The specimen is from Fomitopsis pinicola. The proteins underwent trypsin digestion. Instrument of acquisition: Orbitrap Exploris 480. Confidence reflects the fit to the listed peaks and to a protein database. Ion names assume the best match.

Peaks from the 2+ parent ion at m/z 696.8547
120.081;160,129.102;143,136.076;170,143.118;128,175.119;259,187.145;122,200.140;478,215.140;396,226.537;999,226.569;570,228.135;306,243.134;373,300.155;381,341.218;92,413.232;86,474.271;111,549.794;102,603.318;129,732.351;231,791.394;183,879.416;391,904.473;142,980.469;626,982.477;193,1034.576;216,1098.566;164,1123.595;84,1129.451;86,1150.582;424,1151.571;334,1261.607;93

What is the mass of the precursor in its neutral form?
A neutral mass of 1391.695 Da follows from (m/z − 1.00728) × 2.

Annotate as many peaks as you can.
y1 175.119, y4 474.271, y5 603.318, y6 732.351, y7 879.416, y8 980.469, y10 1150.582, b2 243.134, b3 300.155, b4 413.232, y11-18 1261.607, a2 215.140, immonium F 120.081

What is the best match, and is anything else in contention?
* LEGLTFEEAVER - 0.99

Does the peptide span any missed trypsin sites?
Zero missed sites.

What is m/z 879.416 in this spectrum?
The identity of the m/z 879.416 peak is y7: the last 7 residues (FEEAVER), charge 1+.